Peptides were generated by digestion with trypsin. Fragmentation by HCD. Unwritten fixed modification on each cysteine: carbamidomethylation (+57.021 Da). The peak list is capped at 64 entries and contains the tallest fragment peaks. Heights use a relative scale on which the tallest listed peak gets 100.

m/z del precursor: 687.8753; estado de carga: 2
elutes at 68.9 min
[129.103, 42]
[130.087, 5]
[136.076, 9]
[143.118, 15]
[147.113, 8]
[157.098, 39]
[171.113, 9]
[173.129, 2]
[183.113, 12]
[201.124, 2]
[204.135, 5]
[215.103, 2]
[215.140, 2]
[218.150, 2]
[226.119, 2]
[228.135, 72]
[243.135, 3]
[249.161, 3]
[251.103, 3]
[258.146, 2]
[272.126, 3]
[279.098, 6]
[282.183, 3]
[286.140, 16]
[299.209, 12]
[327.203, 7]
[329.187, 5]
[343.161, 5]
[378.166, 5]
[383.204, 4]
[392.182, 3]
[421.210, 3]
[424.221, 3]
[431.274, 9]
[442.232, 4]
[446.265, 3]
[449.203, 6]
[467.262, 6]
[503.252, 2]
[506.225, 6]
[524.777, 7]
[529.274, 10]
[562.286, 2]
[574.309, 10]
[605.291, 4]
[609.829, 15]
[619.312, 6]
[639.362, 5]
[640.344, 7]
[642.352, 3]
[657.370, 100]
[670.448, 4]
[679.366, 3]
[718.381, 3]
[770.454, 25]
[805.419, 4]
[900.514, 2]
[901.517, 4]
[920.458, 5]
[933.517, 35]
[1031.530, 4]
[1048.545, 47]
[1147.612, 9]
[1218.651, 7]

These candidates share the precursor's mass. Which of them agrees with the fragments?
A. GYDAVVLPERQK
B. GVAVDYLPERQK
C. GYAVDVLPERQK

Option: B; peptide: GVAVDYLPERQK.

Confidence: confident, 99%
Annotation: [(657.37, "y5"), (228.14, "b3"), (1048.55, "y8"), (129.10, "a2"), (157.10, "b2"), (933.52, "y7"), (770.45, "y6"), (286.14, "AVD internal"), (609.83, "y10²⁺"), (143.12, "VA-CO internal"), (299.21, "a4"), (574.31, "y9²⁺"), (1147.61, "y9"), (171.11, "VA internal"), (431.27, "y3"), (136.08, "imm Y"), (147.11, "y1"), (327.20, "b4"), (524.78, "y8²⁺"), (640.34, "y5-NH3"), (1218.65, "y10"), (467.26, "y7²⁺"), (449.20, "AVDY internal"), (279.10, "DY internal"), (130.09, "y1-NH3"), (378.17, "VDY internal"), (639.36, "y5-H2O"), (383.20, "PER internal"), (605.29, "b6"), (442.23, "b5"), (392.18, "DYL internal"), (251.10, "DY-CO internal"), (424.22, "b5-H2O"), (718.38, "b7"), (679.37, "parent-NH3²⁺"), (503.25, "YLPE internal"), (215.10, "VD internal"), (258.15, "y2-NH3")]